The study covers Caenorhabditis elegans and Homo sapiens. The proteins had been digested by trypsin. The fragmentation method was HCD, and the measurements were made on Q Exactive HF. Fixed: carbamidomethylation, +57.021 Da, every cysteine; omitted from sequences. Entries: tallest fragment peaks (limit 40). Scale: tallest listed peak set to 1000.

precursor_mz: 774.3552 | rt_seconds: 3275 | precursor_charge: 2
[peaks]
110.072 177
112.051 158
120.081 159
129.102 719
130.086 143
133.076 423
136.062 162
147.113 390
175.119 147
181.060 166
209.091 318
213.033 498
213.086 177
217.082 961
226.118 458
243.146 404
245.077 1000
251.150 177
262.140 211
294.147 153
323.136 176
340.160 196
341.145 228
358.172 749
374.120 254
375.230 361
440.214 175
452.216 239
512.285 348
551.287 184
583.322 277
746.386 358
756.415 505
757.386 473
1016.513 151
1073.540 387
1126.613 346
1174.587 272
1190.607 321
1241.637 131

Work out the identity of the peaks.
m/z 147.113: y1 +K
m/z 262.140: y2 +D
m/z 512.285: y4 +HL
m/z 583.322: y5 +A
m/z 746.386: y6 +Y
m/z 1016.513: y9 +GNV
m/z 1073.540: y10 +G
m/z 1174.587: y11 +T
m/z 245.077: b2 +DE
m/z 374.120: b3 +E
m/z 129.102: y1-H2O
m/z 130.086: y1-NH3
m/z 217.082: a2
m/z 251.150: int. HL
m/z 110.072: imm. H

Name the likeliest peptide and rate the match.
1. DEETGGNVYAHLDK - very strong
Probable second peptide in the scan: NKDPLNDTVVSAM(ox)K (2+, m/z 774.39): b2 243.146, y2 294.147, b3 358.172, y4 452.216, y5 551.287, y11 1190.607